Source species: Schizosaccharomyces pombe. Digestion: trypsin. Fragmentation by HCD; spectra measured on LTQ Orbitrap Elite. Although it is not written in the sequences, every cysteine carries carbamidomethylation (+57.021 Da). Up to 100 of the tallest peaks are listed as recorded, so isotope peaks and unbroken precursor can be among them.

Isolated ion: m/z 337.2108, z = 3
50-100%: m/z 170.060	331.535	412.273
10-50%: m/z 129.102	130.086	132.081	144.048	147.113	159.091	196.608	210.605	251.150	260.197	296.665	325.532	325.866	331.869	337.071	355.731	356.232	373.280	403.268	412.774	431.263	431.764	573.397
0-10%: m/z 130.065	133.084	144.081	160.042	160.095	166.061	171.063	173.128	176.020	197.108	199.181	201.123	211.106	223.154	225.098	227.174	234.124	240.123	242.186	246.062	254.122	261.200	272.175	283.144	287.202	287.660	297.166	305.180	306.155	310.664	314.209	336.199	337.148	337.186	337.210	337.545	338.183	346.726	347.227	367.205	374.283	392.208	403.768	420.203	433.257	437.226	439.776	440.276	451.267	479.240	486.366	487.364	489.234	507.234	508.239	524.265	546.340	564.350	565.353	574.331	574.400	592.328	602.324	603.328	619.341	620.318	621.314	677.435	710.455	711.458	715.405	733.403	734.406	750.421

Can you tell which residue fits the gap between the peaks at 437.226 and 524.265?
The difference is 87.039, which corresponds to serine (S), residue mass 87.032.

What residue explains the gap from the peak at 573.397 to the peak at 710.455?
The residue mass of histidine (H) is 137.059, which matches the gap of 137.058.

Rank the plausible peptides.
WIHSLLIK
P(correct): 0.99

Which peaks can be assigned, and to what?
y1-18 129.10, y1-17 130.09, y1 147.11, imm(W) 159.09, imm(W) isotope 160.10, int(SL-28) 173.13, int(LL-28) 199.18, int(SL) 201.12, int(IH-28) 223.15, int(HS) 225.10, int(LL) 227.17, y2-18 242.19, int(IH) 251.15, y2 260.20, y2 isotope 261.20, a2 272.18, y5^2 287.20, int(SLL) 314.21, p-17^3 331.54, p-17^3 isotope 331.87, p^3 337.21, p^3 isotope 337.55, int(IHS) 338.18, y6-18^2 346.73, y6-18^2 isotope 347.23, y6^2 355.73, y6^2 isotope 356.23, y3 373.28, y3 isotope 374.28, y7-18^2 403.27, y7-18^2 isotope 403.77, y7^2 412.27, y7^2 isotope 412.77, b3 437.23, int(IHSL) 451.27, y4 486.37, b4 524.27, y5 573.40, y5 isotope 574.40, y6 710.46, y6 isotope 711.46, b6 750.42

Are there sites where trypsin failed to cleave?
Zero missed sites.

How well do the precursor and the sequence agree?
Taking 337.2113 as the calculated m/z, the error equals -1.4 ppm.